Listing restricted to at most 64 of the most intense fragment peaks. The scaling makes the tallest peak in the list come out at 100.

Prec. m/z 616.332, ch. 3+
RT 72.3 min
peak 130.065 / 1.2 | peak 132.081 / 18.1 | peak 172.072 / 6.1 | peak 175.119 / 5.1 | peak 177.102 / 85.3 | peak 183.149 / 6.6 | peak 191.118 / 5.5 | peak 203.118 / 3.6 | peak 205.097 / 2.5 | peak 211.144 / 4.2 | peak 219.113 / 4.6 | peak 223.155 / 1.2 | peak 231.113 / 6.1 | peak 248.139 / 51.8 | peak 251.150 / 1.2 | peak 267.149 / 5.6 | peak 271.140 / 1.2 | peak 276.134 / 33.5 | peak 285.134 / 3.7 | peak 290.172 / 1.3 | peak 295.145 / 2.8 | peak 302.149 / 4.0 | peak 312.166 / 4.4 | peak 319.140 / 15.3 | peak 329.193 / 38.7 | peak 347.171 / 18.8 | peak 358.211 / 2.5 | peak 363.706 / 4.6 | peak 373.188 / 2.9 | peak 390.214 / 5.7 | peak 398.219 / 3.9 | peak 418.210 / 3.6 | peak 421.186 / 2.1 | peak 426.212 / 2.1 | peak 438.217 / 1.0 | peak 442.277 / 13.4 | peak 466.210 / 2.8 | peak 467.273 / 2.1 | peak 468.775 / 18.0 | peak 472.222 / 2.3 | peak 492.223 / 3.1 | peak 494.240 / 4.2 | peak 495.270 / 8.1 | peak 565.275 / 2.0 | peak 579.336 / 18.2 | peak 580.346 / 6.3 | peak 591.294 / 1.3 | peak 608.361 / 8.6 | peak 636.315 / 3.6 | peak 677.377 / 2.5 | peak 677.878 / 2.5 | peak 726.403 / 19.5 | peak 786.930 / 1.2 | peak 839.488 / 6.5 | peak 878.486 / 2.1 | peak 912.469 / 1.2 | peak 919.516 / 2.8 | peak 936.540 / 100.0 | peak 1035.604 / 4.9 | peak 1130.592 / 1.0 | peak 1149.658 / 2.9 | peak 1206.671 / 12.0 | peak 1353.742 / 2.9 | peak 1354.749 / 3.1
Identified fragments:
175.119,y1+
329.193,y3+
442.277,y4+
579.336,y5+
290.172,y5++
726.403,y6+
363.706,y6++
839.488,y7+
936.540,y8+
468.775,y8++
1035.604,y9+
1149.658,y10+
1206.671,y11+
1353.742,y12+
677.377,y12++
205.097,b1+
276.134,b2+
347.171,b3+
494.240,b4+
312.166,y3-NH3+
919.516,y8-NH3+
177.102,a1+
248.139,a2+
172.072,int. GN
183.149,int. PI-CO
191.118,int. AF-CO
211.144,int. PI
219.113,int. AF
223.155,int. HI-CO
251.150,int. HI
267.149,int. FF-CO
271.140,int. GNV
285.134,int. FH
295.145,int. FF
319.140,int. FGN
358.211,int. PIF
398.219,int. IFH
418.210,int. FGNV
466.210,int. FFGN
495.270,int. PIFH
677.878,y12++ isotope
1354.749,y12+ isotope
Best candidate: (cam)-FAAFFGNVPIFHIPGR (confidence 90%)
Mods: carbamidomethylation on the N-terminus
Chemical formula: C91H127N23O19
Explained intensity: 87%
Precursor neutral mass: 1845.974 Da

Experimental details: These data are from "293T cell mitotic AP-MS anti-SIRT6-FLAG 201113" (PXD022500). Taxonomy: Homo sapiens. Experimental condition: strain: HEK293T; material: cells; treatment: paclitaxel (mitotic arrest); time: mitosis; medium: DMEM with 10% fetal bovine serum; extract: anti-FLAG immunoprecipitation, in-gel digest. The proteins underwent trypsin digestion. Instrument used: Q Exactive HF. Fragmentation used: HCD.